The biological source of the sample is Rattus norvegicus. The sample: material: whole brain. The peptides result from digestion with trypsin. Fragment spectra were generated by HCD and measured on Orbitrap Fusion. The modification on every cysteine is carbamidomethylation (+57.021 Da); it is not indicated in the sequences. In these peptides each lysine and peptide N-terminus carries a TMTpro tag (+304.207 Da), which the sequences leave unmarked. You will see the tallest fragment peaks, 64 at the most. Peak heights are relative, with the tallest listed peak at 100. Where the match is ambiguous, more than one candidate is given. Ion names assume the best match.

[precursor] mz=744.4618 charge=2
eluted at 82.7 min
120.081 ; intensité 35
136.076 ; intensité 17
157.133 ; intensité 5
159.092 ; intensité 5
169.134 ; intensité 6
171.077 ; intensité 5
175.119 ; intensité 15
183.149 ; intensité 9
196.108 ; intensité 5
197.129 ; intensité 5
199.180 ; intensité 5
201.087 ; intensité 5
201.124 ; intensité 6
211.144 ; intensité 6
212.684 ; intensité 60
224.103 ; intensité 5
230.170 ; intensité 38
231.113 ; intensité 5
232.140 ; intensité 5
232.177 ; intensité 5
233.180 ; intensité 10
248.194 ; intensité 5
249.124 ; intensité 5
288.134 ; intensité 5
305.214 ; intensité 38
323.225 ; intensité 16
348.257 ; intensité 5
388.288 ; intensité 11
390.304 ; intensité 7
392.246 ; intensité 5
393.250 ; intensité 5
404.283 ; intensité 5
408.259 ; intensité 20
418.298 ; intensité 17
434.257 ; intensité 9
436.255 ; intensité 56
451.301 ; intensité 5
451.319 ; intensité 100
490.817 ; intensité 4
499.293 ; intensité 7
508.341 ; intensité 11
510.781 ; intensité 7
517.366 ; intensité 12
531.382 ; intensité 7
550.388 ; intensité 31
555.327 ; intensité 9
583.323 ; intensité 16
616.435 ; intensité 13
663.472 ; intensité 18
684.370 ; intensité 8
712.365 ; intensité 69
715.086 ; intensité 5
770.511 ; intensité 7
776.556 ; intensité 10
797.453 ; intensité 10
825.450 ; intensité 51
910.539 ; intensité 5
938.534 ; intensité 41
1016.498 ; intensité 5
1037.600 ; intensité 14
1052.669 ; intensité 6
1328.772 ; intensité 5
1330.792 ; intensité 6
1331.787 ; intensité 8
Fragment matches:
imm(F): 120.08
whole tag: 305.21
a1: 408.26
b1: 436.26
y1: 451.32
y2: 550.39
a2: 555.33
b2: 583.32
y3: 663.47
a3: 684.37
b3: 712.37
y4: 776.56
a4: 797.45
b4: 825.45
a5: 910.54
b5: 938.53
b6: 1037.60
y6: 1052.67
Peptide call: MFELLVK
Match probability: 98%
Mods: only the fixed ones; Formula: C58[13C]14H120N10[15N]4O16S; Error: +0.8 ppm; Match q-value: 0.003; Protein's organism: Rattus norvegicus; Observed mass: 1486.909 Da; Order not fixed by the main ion series: none